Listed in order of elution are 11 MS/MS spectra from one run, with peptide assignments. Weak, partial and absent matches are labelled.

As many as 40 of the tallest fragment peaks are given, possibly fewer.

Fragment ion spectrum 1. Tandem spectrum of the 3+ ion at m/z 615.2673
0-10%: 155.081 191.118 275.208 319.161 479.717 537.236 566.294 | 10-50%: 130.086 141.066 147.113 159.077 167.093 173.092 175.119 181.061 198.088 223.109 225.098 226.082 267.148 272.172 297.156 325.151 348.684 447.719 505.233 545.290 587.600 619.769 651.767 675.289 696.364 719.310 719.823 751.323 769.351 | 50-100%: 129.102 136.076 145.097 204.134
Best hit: QNVAQNDDM(ox)DYMARR as its M+1 isotope [very likely, 95%]
Elemental formula: C72H115N25O28S2; Backbone bonds with an ion: 7 of 14
Peak annotations: 175.12 -> y1, 267.15 -> y4++, 696.36 -> y5, 348.68 -> y5++, 479.72 -> y7++, 537.24 -> y8++, 651.77 -> y10++, 751.32 -> y12++, 447.72 -> y7-CH4SO++, 505.23 -> y8-CH4SO++, 619.77 -> y10-CH4SO++, 719.31 -> y12-CH4SO++, 225.10 -> b2-H2O, 226.08 -> b2-NH3, 325.15 -> b3-NH3, 136.08 -> imm. Y

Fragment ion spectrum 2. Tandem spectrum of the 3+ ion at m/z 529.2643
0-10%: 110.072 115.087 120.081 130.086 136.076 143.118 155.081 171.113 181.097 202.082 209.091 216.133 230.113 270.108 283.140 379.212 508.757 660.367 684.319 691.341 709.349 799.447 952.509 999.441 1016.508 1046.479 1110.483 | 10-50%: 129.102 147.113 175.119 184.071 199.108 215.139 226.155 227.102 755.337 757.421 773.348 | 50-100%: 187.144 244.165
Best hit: TLEPEPGDM(ox)LKDPK [long shot, 25%]; or TLEPEP(ox)GDMLKDPK [long shot, 10%]
The doubt is over which residue is modified.
Peak annotations for the leading candidate: 147.11 -> y1, 244.17 -> y2, 1016.51 -> y9, 508.76 -> y9++, 215.14 -> b2, 129.10 -> y1-H2O, 130.09 -> y1-NH3, 226.16 -> y2-H2O, 952.51 -> y9-CH4SO, 187.14 -> a2, 155.08 -> internal PG, 199.11 -> internal EP-CO, 209.09 -> internal EP-H2O, 227.10 -> internal EP, 270.11 -> internal PGD

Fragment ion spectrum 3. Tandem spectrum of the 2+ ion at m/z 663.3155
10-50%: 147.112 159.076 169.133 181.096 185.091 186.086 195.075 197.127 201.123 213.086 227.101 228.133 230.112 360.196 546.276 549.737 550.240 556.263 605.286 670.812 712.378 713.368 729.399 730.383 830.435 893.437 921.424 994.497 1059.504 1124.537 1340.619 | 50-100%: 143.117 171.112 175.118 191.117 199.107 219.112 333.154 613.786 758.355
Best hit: ANFAYPDYAHR as its M+1 isotope [very likely, 90%]
Elemental formula: C61H81N17O17; Backbone bonds with an ion: 6 of 10; Protein: alpha-L-fucosidase (PTTT1_LOCUS23447, A0A8J9TM94); Position in protein: 101-111
Peak annotations: 175.12 -> y1, 546.28 -> y4, 758.36 -> y6, 921.42 -> y7, 186.09 -> b2, 333.15 -> b3

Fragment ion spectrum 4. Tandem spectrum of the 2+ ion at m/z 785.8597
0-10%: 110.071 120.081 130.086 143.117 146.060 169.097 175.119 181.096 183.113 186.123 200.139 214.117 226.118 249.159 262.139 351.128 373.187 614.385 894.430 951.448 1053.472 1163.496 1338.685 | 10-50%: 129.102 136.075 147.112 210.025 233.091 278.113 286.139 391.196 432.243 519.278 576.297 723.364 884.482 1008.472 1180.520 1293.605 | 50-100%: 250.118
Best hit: NYID(cam)GGGNFGSGLDK [likely, 75%]
Peak annotations: 147.11 -> y1, 262.14 -> y2, 432.24 -> y4, 519.28 -> y5, 576.30 -> y6, 723.36 -> y7, 894.43 -> y9, 951.45 -> y10, 1008.47 -> y11, 1180.52 -> y12, 1293.61 -> y13, 278.11 -> b2, 391.20 -> b3, 129.10 -> y1-H2O, 130.09 -> y1-NH3, 1163.50 -> y12-NH3, 373.19 -> b3-H2O, 250.12 -> a2, 286.14 -> internal ID(cam), 120.08 -> imm. F, 136.08 -> imm. Y

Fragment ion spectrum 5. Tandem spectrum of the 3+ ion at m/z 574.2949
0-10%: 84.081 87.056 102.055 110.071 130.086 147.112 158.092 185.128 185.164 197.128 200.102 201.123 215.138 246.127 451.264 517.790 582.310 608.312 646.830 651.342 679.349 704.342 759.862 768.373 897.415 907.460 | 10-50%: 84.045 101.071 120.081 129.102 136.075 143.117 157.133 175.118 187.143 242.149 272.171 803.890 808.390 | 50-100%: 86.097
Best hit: IAQDEENRLAELYR as its M+1 isotope [near certain, 99%]
Elemental formula: C73H118N22O26; Backbone bonds with an ion: 9 of 13; Protein: Uncharacterized protein (PHATRDRAFT_34270, B7FVK0); Position in protein: 184-197
Peak annotations: 175.12 -> y1, 451.26 -> y3, 651.34 -> y5, 517.79 -> y8++, 582.31 -> y9++, 646.83 -> y10++, 704.34 -> y11++, 768.37 -> y12++, 803.89 -> y13++, 185.13 -> b2, 158.09 -> y1-NH3, 759.86 -> y12-NH3++, 157.13 -> a2, 200.10 -> internal AQ, 84.05 -> imm. E-H2O, 86.10 -> imm. L/I, 87.06 -> imm. N, 101.07 -> imm. Q, 102.06 -> imm. E, 136.08 -> imm. Y

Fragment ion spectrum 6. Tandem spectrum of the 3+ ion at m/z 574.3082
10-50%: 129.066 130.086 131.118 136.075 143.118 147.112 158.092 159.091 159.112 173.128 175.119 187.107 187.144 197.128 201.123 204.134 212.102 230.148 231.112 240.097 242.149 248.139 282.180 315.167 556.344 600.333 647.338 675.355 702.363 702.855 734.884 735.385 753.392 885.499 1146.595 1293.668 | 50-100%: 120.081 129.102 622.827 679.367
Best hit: VSLQFSDEE(cam)IKLQK [long shot, 10%]; or VSLQFSDE(cam)EIKLQK [long shot, 10%]; or VSLQFSD(cam)EEIKLQK [long shot, 10%]; or VSLQFSDEEIK(cam)LQK [long shot, 5%]
The doubt is over which residue is modified.
Peak annotations for the leading candidate: 147.11 -> y1, 1146.60 -> y9, 1293.67 -> y10, 647.34 -> y10++, 187.11 -> b2, 129.10 -> y1-H2O, 130.09 -> y1-NH3, 702.36 -> y11-H2O++, 702.86 -> y11-NH3++, 282.18 -> b3-H2O, 159.11 -> a2, 120.08 -> imm. F

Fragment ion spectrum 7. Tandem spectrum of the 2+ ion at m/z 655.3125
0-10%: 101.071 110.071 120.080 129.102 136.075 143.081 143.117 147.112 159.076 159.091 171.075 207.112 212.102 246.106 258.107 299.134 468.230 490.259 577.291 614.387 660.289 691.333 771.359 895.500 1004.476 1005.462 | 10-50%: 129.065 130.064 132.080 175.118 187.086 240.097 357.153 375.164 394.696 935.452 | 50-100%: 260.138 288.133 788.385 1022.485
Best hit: TWSFPNSSVER [likely, 75%]
Peak annotations: 175.12 -> y1, 490.26 -> y4, 577.29 -> y5, 691.33 -> y6, 788.39 -> y7, 394.70 -> y7++, 935.45 -> y8, 468.23 -> y8++, 1022.49 -> y9, 288.13 -> b2, 375.16 -> b3, 771.36 -> y7-NH3, 1004.48 -> y9-H2O, 1005.46 -> y9-NH3, 357.15 -> b3-H2O, 260.14 -> a2, 212.10 -> internal PN, 299.13 -> internal PNS, 120.08 -> imm. F, 159.09 -> imm. W

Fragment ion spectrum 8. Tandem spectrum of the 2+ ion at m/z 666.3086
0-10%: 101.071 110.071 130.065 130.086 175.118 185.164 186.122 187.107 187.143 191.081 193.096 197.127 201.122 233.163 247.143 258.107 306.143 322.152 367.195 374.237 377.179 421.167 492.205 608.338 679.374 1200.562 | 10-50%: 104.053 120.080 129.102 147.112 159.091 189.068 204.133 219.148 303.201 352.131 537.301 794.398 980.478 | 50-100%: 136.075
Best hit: unknown

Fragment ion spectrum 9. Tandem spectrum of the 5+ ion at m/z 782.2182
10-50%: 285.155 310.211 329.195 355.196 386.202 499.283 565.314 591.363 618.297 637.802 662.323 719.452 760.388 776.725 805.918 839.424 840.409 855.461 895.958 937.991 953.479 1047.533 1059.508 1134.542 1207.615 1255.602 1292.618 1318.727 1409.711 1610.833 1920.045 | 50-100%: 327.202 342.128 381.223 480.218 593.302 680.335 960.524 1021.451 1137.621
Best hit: HLDNISPEDITGLNIPTGVPLVYELDEELKPIPHK as its M+1 isotope [very likely, 90%]
Elemental formula: C177H281N43O56; Backbone bonds with an ion: 15 of 34; Protein: Phosphoglycerate mutase (PGAM_4, B7GEI2); Position in protein: 243-277
Peak annotations: 381.22 -> y3, 591.36 -> y5, 719.45 -> y6, 1318.73 -> y11, 1610.83 -> y13, 805.92 -> y13++, 855.46 -> y14++, 1920.05 -> y16, 960.52 -> y16++, 1137.62 -> y20++, 480.22 -> b4, 593.30 -> b5, 680.34 -> b6, 1021.45 -> b9, 1134.54 -> b10, 618.30 -> b11++, 1292.62 -> b12, 662.32 -> b6-H2O, 637.80 -> b12-H2O++, 285.16 -> internal GLN, 310.21 -> internal VPL, 342.13 -> internal PED, 355.20 -> internal PTGV, 386.20 -> internal TGLN

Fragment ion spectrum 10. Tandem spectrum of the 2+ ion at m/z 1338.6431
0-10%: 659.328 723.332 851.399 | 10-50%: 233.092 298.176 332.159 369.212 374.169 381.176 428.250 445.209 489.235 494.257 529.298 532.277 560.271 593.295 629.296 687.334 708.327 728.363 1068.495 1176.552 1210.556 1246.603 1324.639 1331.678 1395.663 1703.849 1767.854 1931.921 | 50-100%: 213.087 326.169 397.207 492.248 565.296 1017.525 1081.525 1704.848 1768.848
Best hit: YSVPDLAYPFEALEPYIDTPTM(ox)K [very likely, 85%]; or YSVPDLAYPFEALEPYIDTP(ox)TMK [long shot, 5%]
The doubt is over which residue is modified.
Elemental formula: C125H182N24O39S; Backbone bonds with an ion: 6 of 22; Protein: Superoxide dismutase (PTTT1_LOCUS13902, A0A8J9S3M0); Position in protein: 2-24
Peak annotations for the leading candidate: 492.25 -> y4, 593.30 -> y5, 708.33 -> y6, 1081.53 -> y9, 1210.56 -> y10, 1767.85 -> y15, 428.25 -> y4-CH4SO, 529.30 -> y5-CH4SO, 1017.53 -> y9-CH4SO, 1703.85 -> y15-CH4SO, 233.09 -> b2-H2O, 332.16 -> b3-H2O, 728.36 -> b7-H2O, 326.17 -> internal PDL, 374.17 -> internal PFE, 397.21 -> internal PDLA, 445.21 -> internal PFEA, 489.24 -> internal PYID, 560.27 -> internal PDLAY, 687.33 -> internal PFEALE, 1768.85 -> y15 13C

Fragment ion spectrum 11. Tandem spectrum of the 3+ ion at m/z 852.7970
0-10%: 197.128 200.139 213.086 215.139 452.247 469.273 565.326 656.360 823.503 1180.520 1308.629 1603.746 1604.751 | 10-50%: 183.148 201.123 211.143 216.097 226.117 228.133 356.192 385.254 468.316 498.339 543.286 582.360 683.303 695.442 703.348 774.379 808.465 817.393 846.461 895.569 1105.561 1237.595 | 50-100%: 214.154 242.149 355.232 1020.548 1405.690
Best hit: (cam)-IALLGGLQINTPAGC(cam)PDYFLPLR [likely, 75%]
Peak annotations: 385.25 -> y3, 498.34 -> y4, 808.47 -> y6, 1020.55 -> y8, 1237.60 -> y10, 1308.63 -> y11, 1405.69 -> y12, 703.35 -> y12++, 242.15 -> b2, 355.23 -> b3, 468.32 -> b4, 582.36 -> b6, 695.44 -> b7, 823.50 -> b8, 1603.75 -> y14-NH3, 214.15 -> a2, 183.15 -> internal LP-CO, 200.14 -> internal IN-CO, 211.14 -> internal LP, 213.09 -> internal PD, 216.10 -> internal NT, 226.12 -> internal PAG, 228.13 -> internal IN, 356.19 -> internal QIN, 469.27 -> internal LQIN, 1604.75 -> y14-NH3 13C

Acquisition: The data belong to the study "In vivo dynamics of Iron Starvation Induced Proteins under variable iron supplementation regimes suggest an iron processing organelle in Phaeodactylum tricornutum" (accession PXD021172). The sample under study is from Phaeodactylum tricornutum. Sample details: material: cells. Protein digestion was performed with trypsin. The measurements were made on Q Exactive Plus.